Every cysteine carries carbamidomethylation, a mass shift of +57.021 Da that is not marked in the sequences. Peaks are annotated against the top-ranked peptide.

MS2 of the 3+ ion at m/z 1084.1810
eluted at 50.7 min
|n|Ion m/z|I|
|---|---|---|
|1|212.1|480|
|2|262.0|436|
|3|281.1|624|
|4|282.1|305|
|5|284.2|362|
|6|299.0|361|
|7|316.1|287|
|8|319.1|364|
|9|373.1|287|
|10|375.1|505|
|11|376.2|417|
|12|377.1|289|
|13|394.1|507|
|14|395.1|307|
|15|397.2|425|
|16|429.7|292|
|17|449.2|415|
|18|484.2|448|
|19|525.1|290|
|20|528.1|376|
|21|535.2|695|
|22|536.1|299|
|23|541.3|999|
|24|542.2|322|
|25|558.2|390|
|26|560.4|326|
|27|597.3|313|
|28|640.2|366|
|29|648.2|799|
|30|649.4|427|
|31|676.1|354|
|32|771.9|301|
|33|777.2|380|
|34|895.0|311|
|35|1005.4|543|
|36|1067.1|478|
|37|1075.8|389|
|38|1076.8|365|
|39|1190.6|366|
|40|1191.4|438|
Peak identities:
ion	m/z
y3 +SYK	397.2
y4 +S	484.2
y5 +I	597.3
b4	449.2
Peptide call: STIM[Oxidation]NIIGCLDRPTSGTYQLDGEDISSYK (about even)
Precursor neutral mass: 3249.521 Da

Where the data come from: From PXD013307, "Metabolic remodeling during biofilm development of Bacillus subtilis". The sample originates from Bacillus subtilis subsp. subtilis NCIB 3610 = ATCC 6051 = DSM 10. Sample conditions: strain: NCIB 3610; material: pellicle biofilm cells; time: 28 h. Protease used: trypsin. Fragmentation | HCD. MS2 resolution: low (0.5 m/z tolerance).